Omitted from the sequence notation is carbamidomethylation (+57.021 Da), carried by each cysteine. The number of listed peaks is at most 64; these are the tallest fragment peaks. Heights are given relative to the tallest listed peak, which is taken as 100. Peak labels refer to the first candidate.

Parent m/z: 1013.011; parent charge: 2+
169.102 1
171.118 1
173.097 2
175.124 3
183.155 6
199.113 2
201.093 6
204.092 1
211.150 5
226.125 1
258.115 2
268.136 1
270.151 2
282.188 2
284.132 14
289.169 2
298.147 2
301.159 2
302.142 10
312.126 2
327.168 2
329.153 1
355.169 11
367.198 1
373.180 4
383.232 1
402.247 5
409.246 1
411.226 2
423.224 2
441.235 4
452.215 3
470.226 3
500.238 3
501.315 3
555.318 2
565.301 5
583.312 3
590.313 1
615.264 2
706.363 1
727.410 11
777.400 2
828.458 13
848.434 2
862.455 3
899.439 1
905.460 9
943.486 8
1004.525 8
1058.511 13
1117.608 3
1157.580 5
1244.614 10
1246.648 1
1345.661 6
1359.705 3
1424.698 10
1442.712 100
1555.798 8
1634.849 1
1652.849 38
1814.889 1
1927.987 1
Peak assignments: int TAPL (383.232), y3 (402.247), int PLPT (409.246), b5-H2O (452.215), b5 (470.226), int PTSVD (500.238), y4 (501.315), a6 (555.318), b6-H2O (565.301), b6 (583.312), int PTSVDD (615.264), y6 (727.410), y7 (828.458), y16++ (862.455), y8 (943.486), y9 (1058.511), y10 (1157.580), y11 (1244.614), y12 (1345.661), y13-H2O (1424.698), y13 (1442.712), y14 (1555.798), y15-H2O (1634.849), y15 (1652.849)
Call: AETAPLPTSVDDTPEVLNR
Match confidence: 99%
Modified residues: none | Calculated mass: 2024.0062 Da | Matched intensity: 66% | Protein: Phosphatidate cytidylyltransferase 2 (Cds2, Q99L43) | Protein positions: 38-56 | Neutral mass: 2024.007 Da

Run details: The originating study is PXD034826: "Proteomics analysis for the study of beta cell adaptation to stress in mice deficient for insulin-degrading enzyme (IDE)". Source organism: Mus musculus. Sample conditions: strain: NOD; material: pancreatic islets. Protease for the digest: trypsin. MS used: timsTOF. These are deconvoluted peaks, so an ion of higher charge, the precursor included, can appear at its 1+ m/z.